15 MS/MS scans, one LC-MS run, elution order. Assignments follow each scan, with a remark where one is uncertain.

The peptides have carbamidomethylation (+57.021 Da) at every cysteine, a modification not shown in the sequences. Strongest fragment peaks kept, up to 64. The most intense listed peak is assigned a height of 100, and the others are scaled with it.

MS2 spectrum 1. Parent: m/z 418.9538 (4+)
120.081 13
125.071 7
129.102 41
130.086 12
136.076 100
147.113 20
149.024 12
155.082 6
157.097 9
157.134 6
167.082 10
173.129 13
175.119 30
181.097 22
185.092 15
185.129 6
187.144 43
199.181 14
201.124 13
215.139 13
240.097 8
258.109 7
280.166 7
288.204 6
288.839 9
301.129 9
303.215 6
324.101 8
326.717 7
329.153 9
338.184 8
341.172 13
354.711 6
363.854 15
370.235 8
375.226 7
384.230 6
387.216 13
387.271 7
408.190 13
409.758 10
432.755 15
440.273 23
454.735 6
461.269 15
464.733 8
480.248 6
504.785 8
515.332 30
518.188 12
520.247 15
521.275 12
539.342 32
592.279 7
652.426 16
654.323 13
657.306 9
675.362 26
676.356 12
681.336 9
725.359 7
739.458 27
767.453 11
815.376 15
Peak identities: y1 (147.11), y2 (303.22), y3 (440.27), y4 (539.34), y5 (652.43), y5++ (326.72), y6 (767.45), y6++ (384.23), y7++ (432.76), y7+++ (288.84), y8++ (461.27), y9++ (504.79), b2 (258.11), y1-H2O (129.10), y1-NH3 (130.09), y6-H2O++ (375.23), b2-H2O (240.10), b4-H2O (518.19), imm(Y) (136.08)
What it could be:
* QEYDESGPS[Formyl]IVHRK | 0.90
Elemental formula: C71H109N21O26
Theoretical neutral mass: 1671.7853 Da
Backbone bonds with an ion: 10 of 13

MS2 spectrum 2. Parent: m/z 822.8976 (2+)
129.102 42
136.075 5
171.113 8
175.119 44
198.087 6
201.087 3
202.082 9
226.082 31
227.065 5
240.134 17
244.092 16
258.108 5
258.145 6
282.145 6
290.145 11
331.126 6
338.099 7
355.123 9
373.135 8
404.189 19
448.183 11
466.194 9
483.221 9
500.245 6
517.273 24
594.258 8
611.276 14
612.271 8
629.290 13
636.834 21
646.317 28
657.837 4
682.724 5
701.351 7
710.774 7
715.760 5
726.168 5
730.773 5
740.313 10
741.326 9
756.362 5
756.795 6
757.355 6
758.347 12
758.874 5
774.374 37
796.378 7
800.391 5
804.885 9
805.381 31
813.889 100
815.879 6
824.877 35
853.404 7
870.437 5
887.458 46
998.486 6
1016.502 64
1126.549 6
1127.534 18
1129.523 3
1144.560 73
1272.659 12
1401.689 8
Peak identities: y1 (175.12), y2 (290.15), y3 (404.19), y4 (517.27), y5 (646.32), y6 (774.37), y7 (887.46), y8 (1016.50), y9 (1144.56), y10 (1272.66), y10++ (636.83), y11 (1401.69), y11++ (701.35), b2 (244.09), b3 (373.14), b5 (629.29), b8++ (500.25), y6-H2O (756.36), y6-NH3 (757.36), y7-NH3 (870.44), y8-H2O (998.49), y9-H2O (1126.55), y9-NH3 (1127.53), b2-H2O (226.08), b2-NH3 (227.07), b3-H2O (355.12), b4-H2O (483.22), b5-H2O (611.28), b7-H2O (853.40), prec-H2O++ (813.89), internal EK-H2O (240.13), internal QE (258.11), internal EK (258.15)
What it could be:
* [Acetyl]-SNEKQELQELNDR | 0.90
Elemental formula: C66H109N21O28
Theoretical neutral mass: 1643.7751 Da
Backbone bonds with an ion: 11 of 12

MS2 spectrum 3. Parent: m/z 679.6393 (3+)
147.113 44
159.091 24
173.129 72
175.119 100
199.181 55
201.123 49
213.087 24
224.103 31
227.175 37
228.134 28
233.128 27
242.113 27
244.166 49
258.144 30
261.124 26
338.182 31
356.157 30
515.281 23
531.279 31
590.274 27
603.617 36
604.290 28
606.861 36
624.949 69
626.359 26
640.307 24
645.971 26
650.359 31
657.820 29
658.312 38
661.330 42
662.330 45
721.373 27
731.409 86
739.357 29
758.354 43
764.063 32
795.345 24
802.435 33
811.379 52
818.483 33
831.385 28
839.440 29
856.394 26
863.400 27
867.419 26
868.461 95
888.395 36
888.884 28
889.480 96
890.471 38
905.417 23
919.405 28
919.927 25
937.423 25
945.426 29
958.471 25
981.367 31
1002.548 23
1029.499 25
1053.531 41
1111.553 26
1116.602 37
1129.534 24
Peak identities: y1 (175.12), y7 (981.37), y12++ (758.35), y14++ (888.40), y15+++ (624.95), b2 (261.12), y14-CH4SO++ (856.39), a2 (233.13), imm(W) (159.09)
What it could be:
* YPMEHGIVKDWNDM[Oxidation]ER selected as M+1 | 0.50

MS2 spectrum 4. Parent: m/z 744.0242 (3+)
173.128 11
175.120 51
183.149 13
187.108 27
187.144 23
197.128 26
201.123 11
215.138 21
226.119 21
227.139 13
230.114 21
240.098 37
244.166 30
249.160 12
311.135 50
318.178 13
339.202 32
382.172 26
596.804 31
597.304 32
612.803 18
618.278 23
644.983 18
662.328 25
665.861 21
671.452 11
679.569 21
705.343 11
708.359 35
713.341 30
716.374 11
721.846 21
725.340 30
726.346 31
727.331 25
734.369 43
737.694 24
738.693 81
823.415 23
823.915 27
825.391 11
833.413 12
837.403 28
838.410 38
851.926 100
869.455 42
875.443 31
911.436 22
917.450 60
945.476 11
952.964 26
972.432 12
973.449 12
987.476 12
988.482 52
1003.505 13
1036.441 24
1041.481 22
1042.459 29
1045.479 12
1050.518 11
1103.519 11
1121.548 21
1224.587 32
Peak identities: y3 (318.18), y6 (708.36), y7 (837.40), y11 (1224.59), y11++ (612.80), y12++ (662.33), y16++ (869.46), y2-NH3 (187.11), b2-H2O (240.10), b9-H2O (987.48), b10-NH3 (1045.48), a2 (230.11), prec-H2O+++ (737.69), y7 iso1 (838.41), b9-H2O iso1 (988.48)
What it could be:
* QESM[Oxidation]PFAVVGSDKEYQVNGK selected as M+1 | 0.70

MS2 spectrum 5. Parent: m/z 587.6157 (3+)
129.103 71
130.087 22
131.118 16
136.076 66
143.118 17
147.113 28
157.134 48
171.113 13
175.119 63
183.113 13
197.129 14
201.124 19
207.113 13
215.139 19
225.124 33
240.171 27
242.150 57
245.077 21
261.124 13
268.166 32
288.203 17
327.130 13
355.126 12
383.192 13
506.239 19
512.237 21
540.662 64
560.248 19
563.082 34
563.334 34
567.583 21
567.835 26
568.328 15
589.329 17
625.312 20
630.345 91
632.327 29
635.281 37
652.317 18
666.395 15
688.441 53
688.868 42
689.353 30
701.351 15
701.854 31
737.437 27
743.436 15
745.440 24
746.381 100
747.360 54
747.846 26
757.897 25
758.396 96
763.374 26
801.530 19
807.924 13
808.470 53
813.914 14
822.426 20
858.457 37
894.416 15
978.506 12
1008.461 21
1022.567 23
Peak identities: y1 (175.12), y4 (506.24), y5 (635.28), y6 (763.37), y7 (894.42), y8 (1008.46), b2 (268.17), b3 (383.19), b4 (512.24), b5 (625.31), y9-NH3++ (560.25), a2 (240.17)
What it could be:
* [Delta:H(2)C(2)]-LQDEIQNMKEEMAR | 0.80

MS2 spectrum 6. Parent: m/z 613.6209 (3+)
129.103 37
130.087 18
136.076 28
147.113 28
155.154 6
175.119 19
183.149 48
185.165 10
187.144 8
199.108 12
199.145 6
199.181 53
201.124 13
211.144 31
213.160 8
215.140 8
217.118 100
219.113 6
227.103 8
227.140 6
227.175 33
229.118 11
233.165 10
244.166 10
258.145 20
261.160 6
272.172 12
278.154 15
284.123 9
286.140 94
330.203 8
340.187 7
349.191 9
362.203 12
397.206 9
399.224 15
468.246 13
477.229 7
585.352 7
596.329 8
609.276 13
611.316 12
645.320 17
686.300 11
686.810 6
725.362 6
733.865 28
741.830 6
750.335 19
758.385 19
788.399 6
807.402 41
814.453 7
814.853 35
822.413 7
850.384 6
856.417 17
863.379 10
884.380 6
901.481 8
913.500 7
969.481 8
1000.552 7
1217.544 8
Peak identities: y1 (147.11), y2 (278.15), y3 (349.19), y12++ (686.30), y13++ (750.34), y14++ (814.85), b2 (211.14), b3 (340.19), b4 (468.25), b10 (1217.54), b10++ (609.28), y1-H2O (129.10), y1-NH3 (130.09), b7-NH3 (807.40), b8-H2O (969.48), a2 (183.15), imm(Y) (136.08)
What it could be:
* [Delta:H(2)C(2)]-LAEQAERYDDMAAAMK | 0.85
Theoretical neutral mass: 1837.8339 Da
Backbone bonds with an ion: 7 of 15

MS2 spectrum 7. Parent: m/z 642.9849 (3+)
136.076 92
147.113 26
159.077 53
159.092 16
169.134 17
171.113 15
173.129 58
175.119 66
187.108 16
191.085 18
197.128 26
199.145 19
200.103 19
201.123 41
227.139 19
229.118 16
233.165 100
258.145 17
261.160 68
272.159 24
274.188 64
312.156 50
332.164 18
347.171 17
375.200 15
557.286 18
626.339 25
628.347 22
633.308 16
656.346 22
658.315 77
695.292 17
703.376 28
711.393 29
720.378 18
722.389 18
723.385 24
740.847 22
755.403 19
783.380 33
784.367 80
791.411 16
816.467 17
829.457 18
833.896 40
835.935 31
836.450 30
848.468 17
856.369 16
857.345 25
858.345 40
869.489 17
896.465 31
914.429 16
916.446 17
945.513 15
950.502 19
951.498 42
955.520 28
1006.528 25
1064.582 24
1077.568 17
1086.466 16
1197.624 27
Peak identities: y1 (175.12), y2 (274.19), y6 (848.47), y8 (1006.53), y9 (1077.57), y13++ (740.85), y14++ (784.37), y15++ (833.90), b2 (261.16), a2 (233.17), imm(W) (159.09)
What it could be:
* LFVSGACDASAKLW[Dioxidation]DVR | 0.85
Elemental formula: C84H131N23O27S
Theoretical neutral mass: 1925.9305 Da
Backbone bonds with an ion: 8 of 16

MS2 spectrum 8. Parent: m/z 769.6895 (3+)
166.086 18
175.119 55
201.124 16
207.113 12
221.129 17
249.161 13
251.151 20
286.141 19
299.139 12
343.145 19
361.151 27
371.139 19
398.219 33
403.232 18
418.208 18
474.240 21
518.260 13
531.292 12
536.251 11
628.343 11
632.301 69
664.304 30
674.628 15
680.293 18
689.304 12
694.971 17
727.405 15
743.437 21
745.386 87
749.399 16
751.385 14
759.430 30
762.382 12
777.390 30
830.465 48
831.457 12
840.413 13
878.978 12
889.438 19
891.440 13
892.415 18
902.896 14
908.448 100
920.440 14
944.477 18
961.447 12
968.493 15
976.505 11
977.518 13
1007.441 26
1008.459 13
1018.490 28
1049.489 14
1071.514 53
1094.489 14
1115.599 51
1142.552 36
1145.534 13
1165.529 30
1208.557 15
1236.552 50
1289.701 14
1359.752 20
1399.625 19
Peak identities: y1 (175.12), y3 (403.23), y4 (518.26), y5 (632.30), y6 (745.39), y7 (908.45), y8 (1071.51), y9 (1142.55), b4 (536.25), b5 (664.30), b6 (777.39), b7 (892.42), b8 (1007.44), b9 (1094.49), b10 (1165.53), b11 (1236.55), b12 (1399.63), a6 (749.40), a11 (1208.56)
What it could be:
* SREYQLN[Deamidated]DSAAYYLNDLDR | 0.98
Elemental formula: C99H147N27O37
Theoretical neutral mass: 2306.0451 Da
Backbone bonds with an ion: 14 of 18
Source protein: Guanine nucleotide-binding protein G(i) subunit alpha-1 (GNAI1, P63096)
Species: Homo sapiens

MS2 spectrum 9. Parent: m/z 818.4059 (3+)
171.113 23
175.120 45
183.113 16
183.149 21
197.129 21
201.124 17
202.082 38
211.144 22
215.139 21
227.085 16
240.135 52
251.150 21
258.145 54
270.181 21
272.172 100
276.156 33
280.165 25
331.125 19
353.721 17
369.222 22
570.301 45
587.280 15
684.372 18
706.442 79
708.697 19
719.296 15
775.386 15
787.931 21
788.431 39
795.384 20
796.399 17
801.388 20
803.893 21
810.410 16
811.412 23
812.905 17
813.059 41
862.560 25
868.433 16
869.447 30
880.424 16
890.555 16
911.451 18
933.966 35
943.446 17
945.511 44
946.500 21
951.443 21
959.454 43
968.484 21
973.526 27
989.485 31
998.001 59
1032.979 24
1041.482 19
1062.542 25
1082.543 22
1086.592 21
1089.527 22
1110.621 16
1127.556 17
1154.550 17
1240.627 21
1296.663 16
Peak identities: y2 (276.16), y9++ (570.30), y13++ (812.91), y14++ (869.45), y15++ (933.97), y16++ (998.00), b2 (202.08), b3 (331.13), b5 (587.28), b16++ (959.45), b17++ (1032.98), b18++ (1089.53), y2-H2O (258.15), y13-H2O++ (803.89), y16-NH3++ (989.49)
What it could be:
* SNEKQELQELN[Deamidated]DRFANFIEK | 0.80
* SNEKQELQ[Deamidated]ELNDRFANFIEK | 0.10

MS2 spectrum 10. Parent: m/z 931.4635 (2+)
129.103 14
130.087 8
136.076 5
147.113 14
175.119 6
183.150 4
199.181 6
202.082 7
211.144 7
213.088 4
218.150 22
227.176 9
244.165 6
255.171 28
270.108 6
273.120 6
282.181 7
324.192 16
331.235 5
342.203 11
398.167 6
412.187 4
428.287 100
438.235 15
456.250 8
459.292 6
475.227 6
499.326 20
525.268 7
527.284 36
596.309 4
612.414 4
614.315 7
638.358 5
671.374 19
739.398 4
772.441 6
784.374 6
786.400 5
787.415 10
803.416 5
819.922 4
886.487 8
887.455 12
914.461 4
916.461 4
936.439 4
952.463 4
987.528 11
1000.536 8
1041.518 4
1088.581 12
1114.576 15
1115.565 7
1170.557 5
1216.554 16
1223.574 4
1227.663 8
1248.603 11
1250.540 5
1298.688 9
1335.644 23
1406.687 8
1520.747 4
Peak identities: y1 (147.11), y2 (218.15), y3 (331.24), y4 (428.29), y5 (499.33), y6 (612.41), y7 (772.44), y8 (886.49), y9 (987.53), y10 (1088.58), y11 (1248.60), y12 (1335.64), y13 (1406.69), b2 (255.17), b3 (342.20), b4 (456.25), b5 (527.28), b6 (614.32), y1-H2O (129.10), y1-NH3 (130.09), b3-H2O (324.19), b4-H2O (438.24), b6-H2O (596.31), a2 (227.18), internal PL-CO (183.15), internal SN (202.08), internal PL (211.14), internal SNA (273.12), internal LAP (282.18)
What it could be:
* [Formyl]-IISNASCTTNCLAPLAK | 0.85
Elemental formula: C77H132N22O27S2
Theoretical neutral mass: 1860.9074 Da
Backbone bonds with an ion: 15 of 16
Source protein: Glyceraldehyde-3-phosphate dehydrogenase (GAPDH, P04406)
Species: Homo sapiens

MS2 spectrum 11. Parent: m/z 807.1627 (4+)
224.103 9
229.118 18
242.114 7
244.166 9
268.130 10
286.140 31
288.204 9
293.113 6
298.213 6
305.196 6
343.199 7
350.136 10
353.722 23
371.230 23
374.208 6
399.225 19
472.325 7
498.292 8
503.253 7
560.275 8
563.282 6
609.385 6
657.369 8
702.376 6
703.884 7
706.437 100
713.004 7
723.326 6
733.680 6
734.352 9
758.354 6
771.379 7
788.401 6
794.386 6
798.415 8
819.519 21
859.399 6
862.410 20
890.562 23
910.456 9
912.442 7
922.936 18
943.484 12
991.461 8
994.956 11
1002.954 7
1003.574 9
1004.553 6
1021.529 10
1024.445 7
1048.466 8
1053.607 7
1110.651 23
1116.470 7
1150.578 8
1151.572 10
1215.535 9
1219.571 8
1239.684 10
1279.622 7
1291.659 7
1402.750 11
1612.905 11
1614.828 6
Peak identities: y2 (288.20), y4 (472.33), y5 (609.39), y5++ (305.20), y6 (706.44), y6++ (353.72), y7 (819.52), y8 (890.56), y10 (1110.65), y11 (1239.68), y12 (1402.75), y14 (1612.91), b2 (229.12), b3 (286.14), b4 (399.23), b5 (498.29), b18++ (912.44), b3-H2O (268.13), a4 (371.23), internal YE (293.11), internal AIL (298.21), internal YEG (350.14), internal PIY (374.21), internal PIYE (503.25), internal PIYEG (560.28)
What it could be:
* [Delta:H(2)C(2)]-TTGIVM[Oxidation]DSGDGVTHTVPIYEGYALPHAILR | 0.90
Theoretical neutral mass: 3224.6176 Da
Backbone bonds with an ion: 14 of 29

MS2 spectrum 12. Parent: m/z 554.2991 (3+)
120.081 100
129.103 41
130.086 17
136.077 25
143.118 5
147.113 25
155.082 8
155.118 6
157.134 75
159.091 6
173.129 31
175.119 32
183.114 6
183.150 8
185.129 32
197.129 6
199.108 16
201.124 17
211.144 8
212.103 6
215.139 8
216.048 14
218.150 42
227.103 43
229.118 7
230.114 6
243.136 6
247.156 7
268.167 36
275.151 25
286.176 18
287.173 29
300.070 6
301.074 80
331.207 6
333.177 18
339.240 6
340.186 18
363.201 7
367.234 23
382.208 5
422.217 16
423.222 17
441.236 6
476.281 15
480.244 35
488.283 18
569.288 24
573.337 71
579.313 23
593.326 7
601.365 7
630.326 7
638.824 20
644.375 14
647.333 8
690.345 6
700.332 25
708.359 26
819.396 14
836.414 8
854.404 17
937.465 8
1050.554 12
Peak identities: y1 (147.11), y2 (218.15), y3 (333.18), y4 (480.24), y5 (579.31), y6 (708.36), y7 (836.41), y8 (937.47), y9 (1050.55), y11++ (638.82), b2 (185.13), b3 (286.18), y1-H2O (129.10), y1-NH3 (130.09), y2-NH3 (201.12), y6-H2O (690.35), y7-NH3 (819.40), b3-H2O (268.17), b4-H2O (367.23), b6-H2O (593.33), a2 (157.13), internal VP (197.13), internal PE-CO (199.11), internal TQ-H2O (212.10), internal LT (215.14), internal PE (227.10), internal Q[Deamidated]V (229.12), internal TQ (230.11), internal EL (243.14), internal PEL (340.19), internal PELT (441.24), imm(F) (120.08)
What it could be:
* ALTVPELTQQ[Deamidated]VFDAK | 0.98
Elemental formula: C75H121N17O25
Theoretical neutral mass: 1659.8720 Da
Backbone bonds with an ion: 12 of 14
Source protein: Tubulin beta chain (TUBB, P07437)
Species: Homo sapiens

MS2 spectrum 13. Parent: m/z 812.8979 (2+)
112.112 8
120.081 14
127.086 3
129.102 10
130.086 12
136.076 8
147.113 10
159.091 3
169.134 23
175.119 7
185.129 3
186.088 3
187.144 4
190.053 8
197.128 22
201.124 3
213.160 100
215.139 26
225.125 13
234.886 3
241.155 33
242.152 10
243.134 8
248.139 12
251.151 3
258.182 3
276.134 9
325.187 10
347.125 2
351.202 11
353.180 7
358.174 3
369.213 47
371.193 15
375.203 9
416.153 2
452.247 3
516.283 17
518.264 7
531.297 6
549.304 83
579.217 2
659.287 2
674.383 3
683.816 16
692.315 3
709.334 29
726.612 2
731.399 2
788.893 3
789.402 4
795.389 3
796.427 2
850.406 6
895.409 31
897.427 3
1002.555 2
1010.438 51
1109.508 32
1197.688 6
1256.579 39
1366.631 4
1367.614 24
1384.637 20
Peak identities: y1 (147.11), y3 (351.20), y4 (452.25), y5 (549.30), y6 (709.33), y7 (895.41), y8 (1010.44), y9 (1109.51), y10 (1256.58), y11 (1384.64), b2 (241.16), b3 (369.21), b4 (516.28), y1-H2O (129.10), y1-NH3 (130.09), y5-H2O (531.30), y11-H2O (1366.63), y11-NH3 (1367.61), y11-H2O++ (683.82), a2 (213.16), internal IQ (242.15), internal QF-CO (248.14), internal QF (276.13), internal QFV (375.20), imm(F) (120.08), imm(W) (159.09)
What it could be:
* [Delta:H(2)C(2)]-TIQFVDWCPTGFK | 0.85
Theoretical neutral mass: 1623.7756 Da
Backbone bonds with an ion: 10 of 12

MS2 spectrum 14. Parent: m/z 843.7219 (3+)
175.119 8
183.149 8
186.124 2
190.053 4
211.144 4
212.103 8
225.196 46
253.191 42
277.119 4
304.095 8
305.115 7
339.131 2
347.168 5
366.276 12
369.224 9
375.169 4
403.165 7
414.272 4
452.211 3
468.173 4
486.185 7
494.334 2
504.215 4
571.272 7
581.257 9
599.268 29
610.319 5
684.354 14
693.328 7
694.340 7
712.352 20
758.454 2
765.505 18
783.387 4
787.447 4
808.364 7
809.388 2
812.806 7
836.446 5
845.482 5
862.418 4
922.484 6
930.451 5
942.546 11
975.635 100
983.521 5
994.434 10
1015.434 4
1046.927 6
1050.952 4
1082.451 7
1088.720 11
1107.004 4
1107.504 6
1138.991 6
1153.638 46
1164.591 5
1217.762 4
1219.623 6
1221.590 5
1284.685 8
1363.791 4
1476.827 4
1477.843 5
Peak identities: y1 (175.12), y3 (347.17), y7 (808.36), y8 (994.43), y17++ (1046.93), y18++ (1082.45), y19++ (1138.99), b2 (253.19), b3 (366.28), b5 (494.33), a2 (225.20)
What it could be:
* [Delta:H(2)C(2)]-LLLAGYDDFNCNIWDAM[Oxidation]KGDR | 0.80

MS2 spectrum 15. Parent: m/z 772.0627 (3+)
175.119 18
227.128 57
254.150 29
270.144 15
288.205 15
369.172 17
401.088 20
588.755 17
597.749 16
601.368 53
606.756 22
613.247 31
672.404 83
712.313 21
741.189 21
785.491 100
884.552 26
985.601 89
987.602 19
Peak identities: y1 (175.12), y2 (288.21), y5 (601.37), y6 (672.40), y7 (785.49), y8 (884.55), y9 (985.60), b2 (254.15), b3 (369.17), b5 (613.25), b6 (712.31)
What it could be:
* [Delta:H(2)C(2)]-VQDDEVGDGTTSVTVLAAELLR | 0.85
Theoretical neutral mass: 2313.1700 Da
Backbone bonds with an ion: 11 of 21

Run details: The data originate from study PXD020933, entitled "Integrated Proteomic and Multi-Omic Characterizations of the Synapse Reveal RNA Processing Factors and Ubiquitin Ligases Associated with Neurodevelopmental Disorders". Organisms in this study: Homo sapiens and Mus musculus. PSD fractionation (sucrose/Triton/deoxycholate) or antibody immunoprecipitation from cortex lysate; SDS-PAGE, gel slices trypsin-digested, peptides extracted, stage-tip desalting; nanoLC (EASY-nLC1200) on Q Exactive Plus Orbitrap. The sample: strain: hiPSC-derived induced neurons; material: induced neurons; time: 3 weeks; extract: postsynaptic density fraction. The proteins were cleaved with trypsin. Frag. method: HCD.